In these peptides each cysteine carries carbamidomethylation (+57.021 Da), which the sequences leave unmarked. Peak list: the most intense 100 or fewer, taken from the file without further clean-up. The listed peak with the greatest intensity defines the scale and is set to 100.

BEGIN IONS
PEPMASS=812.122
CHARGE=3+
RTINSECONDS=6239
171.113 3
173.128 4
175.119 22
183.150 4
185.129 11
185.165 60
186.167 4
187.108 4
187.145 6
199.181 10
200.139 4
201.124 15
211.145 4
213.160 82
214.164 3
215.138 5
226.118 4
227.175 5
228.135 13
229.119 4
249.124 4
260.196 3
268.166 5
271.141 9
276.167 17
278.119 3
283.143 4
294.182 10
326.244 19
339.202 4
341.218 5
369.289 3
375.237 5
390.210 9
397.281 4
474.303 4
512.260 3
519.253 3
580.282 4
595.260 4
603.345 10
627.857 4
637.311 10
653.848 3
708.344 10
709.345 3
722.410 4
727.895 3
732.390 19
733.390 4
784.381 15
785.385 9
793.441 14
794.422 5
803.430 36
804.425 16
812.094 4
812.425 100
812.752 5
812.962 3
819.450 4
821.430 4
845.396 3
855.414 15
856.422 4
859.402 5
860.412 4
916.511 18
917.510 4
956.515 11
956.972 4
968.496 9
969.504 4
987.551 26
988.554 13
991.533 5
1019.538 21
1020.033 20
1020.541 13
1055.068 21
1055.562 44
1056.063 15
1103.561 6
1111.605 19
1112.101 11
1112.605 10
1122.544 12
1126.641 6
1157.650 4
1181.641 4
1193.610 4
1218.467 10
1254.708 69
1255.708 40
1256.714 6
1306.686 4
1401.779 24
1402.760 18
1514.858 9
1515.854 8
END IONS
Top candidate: VLIAGGGTGGHLFPGIALAEEVVTR 99%
Matched intensity: 63%; Source protein: UDP-N-acetylglucosamine--N-acetylmuramyl-(pentapeptide) pyrophosphoryl-undecaprenol N-acetylglucosamine transferase (murG, Q1D0T0); Residues: 4-28; Neutral mass: 2433.344 Da; Residues the ladder does not order: V1-L2, G5-H11, G15-I16
Peak identities: GI internal (171.113), VT-CO internal (173.128), y(1) (175.119), IA internal (185.129), a(2) (185.165), a(2) M+1 (186.167), LI-CO internal (199.181), VT internal (201.124), b(2) (213.160), b(2) M+1 (214.164), LI internal (227.175), EV internal (229.119), PGI internal (268.166), y(2) (276.167), b(3) (326.244), PGIA internal (339.202), a(4) (369.289), y(3) (375.237), b(4) (397.281), y(4) (474.303), y(5) (603.345), y(12)^2 (627.857), y(6) (732.390), y(6) M+1 (733.390), y(7) (803.430), y(8) (916.511), y(8) M+1 (917.510), y(9) (987.551), y(9) M+1 (988.554), y(21)^2 (1019.538), y(21)^2 M+1 (1020.033), y(21)^2 M+2 (1020.541), y(22)^2 (1055.068), y(22)^2 M+1 (1055.562), y(22)^2 M+2 (1056.063), y(23)^2 (1111.605), y(23)^2 M+1 (1112.101), y(23)^2 M+2 (1112.605), y(11) (1157.650), y(12) (1254.708), y(12) M+1 (1255.708), y(12) M+2 (1256.714), y(13) (1401.779), y(14) (1514.858), y(14) M+1 (1515.854)

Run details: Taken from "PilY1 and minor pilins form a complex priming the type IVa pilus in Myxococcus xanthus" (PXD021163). Sample species: Myxococcus xanthus DK 1622. Experimental condition: strain: DK1622 derivative. Peptides were produced with trypsin as the protease. Instrument: Q Exactive.